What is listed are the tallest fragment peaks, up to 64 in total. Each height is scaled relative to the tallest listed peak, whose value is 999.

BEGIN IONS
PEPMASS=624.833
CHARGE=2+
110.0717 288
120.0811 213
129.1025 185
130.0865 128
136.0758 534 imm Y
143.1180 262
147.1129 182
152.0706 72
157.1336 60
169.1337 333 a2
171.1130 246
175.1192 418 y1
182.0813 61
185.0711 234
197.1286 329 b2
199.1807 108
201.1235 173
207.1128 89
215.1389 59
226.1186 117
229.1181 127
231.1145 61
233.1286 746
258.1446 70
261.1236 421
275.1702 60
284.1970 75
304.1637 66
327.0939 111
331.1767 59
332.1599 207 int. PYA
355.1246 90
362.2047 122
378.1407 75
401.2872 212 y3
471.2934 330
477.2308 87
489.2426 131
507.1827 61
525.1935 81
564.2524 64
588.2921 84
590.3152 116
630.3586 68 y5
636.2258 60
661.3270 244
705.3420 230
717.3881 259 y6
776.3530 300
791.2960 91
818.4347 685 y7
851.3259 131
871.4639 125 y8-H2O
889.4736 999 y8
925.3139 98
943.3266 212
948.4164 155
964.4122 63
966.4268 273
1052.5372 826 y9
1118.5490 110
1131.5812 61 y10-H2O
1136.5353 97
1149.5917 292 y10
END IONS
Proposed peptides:
1. VPYATSNDLIR, 99%
Modified residues: none
Chemical formula: C55H89N15O18
Monoisotopic mass: 1247.6510 Da
Share of listed intensity explained: 41%
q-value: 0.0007
Measured neutral mass: 1247.651 Da
Order not shown by the fragments: N7-D8

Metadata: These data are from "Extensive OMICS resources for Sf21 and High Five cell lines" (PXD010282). The study covers Spodoptera frugiperda and Trichoplusia ni. Sample details: strain: Sf21; material: cells; extract: tryptic peptides, high pH reversed-phase prefractionated; method: MaxQuant Andromeda peak list, HCD FTMS. Proteins were cut into peptides with trypsin. Note that fragments of known charge are reported as if singly charged.